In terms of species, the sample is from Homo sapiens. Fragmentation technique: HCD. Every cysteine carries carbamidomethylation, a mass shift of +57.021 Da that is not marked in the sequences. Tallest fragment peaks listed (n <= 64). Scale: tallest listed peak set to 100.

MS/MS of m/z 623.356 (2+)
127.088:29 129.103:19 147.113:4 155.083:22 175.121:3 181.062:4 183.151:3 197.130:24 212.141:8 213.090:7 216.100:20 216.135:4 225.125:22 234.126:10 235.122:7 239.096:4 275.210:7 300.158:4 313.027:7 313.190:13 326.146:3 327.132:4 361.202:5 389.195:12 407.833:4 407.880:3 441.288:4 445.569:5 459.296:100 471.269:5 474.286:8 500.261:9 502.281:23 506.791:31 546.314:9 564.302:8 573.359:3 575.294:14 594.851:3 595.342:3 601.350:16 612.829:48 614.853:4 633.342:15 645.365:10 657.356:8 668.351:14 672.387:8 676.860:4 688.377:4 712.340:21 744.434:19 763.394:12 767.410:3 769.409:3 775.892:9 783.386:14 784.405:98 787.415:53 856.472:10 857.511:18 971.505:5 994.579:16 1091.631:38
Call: GPPHLVADPSKK - 0.99
Formula: C56H92N16O16 | Calculated monoisotopic mass: 1244.6877 Da | Intensity explained: 53% | From protein: Gastrin (GAST, P01350) | Measured neutral mass: 1244.697 Da | Order not fixed by the main ion series: P9-S10
Interpreted peaks:
127.088 29 a2
129.103 19 y1-18
147.113 4 y1
155.083 22 b2
175.121 3 unknown
181.062 4 unknown
183.151 3 unknown
197.130 24 unknown
212.141 8 unknown
213.090 7 int(DP)
216.100 20 unknown
216.135 4 int(SK)
225.125 22 unknown
234.126 10 b3-18
235.122 7 int(PH)
239.096 4 unknown
275.210 7 y2
300.158 4 unknown
313.027 7 unknown
313.190 13 int(PSK)
326.146 3 unknown
327.132 4 unknown
361.202 5 a4
389.195 12 b4
407.833 4 unknown
407.880 3 unknown
441.288 4 y4-18
445.569 5 unknown
459.296 100 y4
471.269 5 unknown
474.286 8 a5
500.261 9 unknown
502.281 23 b5
506.791 31 unknown
546.314 9 y10^2
564.302 8 unknown
573.359 3 a6
575.294 14 unknown
594.851 3 y11^2
595.342 3 unknown
601.350 16 b6
612.829 48 unknown
614.853 4 precursor-17^2
633.342 15 int(PHLVAD)
645.365 10 y6
657.356 8 unknown
668.351 14 unknown
672.387 8 b7
676.860 4 unknown
688.377 4 unknown
712.340 21 unknown
744.434 19 y7
763.394 12 unknown
767.410 3 unknown
769.409 3 b8-18
775.892 9 unknown
783.386 14 unknown
784.405 98 unknown
787.415 53 b8
856.472 10 unknown
857.511 18 y8
971.505 5 b10
994.579 16 y9
1091.631 38 y10